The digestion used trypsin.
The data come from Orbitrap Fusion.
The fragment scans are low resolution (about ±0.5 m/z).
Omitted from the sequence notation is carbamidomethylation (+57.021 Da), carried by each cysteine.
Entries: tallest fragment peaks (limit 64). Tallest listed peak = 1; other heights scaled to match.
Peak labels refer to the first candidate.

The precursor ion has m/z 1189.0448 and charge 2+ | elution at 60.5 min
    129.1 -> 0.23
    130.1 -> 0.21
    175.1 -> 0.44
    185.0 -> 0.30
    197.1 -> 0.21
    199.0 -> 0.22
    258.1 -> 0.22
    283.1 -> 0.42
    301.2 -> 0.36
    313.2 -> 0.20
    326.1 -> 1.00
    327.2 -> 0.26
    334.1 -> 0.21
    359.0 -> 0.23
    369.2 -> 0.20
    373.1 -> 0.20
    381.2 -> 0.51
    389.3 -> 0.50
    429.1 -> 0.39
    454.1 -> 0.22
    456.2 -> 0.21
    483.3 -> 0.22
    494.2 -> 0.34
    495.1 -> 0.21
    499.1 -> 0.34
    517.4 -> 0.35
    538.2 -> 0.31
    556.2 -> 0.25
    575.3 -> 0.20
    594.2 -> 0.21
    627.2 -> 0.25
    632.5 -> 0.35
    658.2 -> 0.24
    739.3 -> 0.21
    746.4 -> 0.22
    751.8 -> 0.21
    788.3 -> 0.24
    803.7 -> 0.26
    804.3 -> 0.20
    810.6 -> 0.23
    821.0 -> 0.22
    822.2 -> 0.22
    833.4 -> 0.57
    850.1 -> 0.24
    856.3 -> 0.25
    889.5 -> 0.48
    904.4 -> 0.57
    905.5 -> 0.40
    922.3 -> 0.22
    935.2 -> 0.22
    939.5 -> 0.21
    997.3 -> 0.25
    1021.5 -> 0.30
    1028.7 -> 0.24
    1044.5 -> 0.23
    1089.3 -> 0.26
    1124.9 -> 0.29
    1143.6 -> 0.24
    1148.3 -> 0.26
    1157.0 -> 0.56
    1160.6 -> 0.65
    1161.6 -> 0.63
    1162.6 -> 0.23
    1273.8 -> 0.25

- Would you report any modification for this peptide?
  Affirmative: oxidation on M10.

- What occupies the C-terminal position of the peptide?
  K, lysine.

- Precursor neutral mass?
  Evaluating 2 × (m/z − 1.00728) gives 2376.075 Da.

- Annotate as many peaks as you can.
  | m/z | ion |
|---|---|
| 389.3 | y3 |
| 517.4 | y4 |
| 632.5 | y5 |
| 746.4 | y6 |
| 833.4 | y7 |
| 904.4 | y8 |
| 1160.6 | y11 |
| 1273.8 | y12 |
| 301.2 | b3 |
| 856.3 | b8 |
| 129.1 | y1-H2O |
| 1143.6 | y11-NH3 |
| 283.1 | b3-H2O |
| 381.2 | b4-NH3 |
| 939.5 | b9-H2O |
| 483.3 | a5 |
| 905.5 | y8 iso1 |

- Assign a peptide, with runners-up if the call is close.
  {"QGDPLDTETM[+15.9949]IGAQASNDQLEK": "confident, 99%"}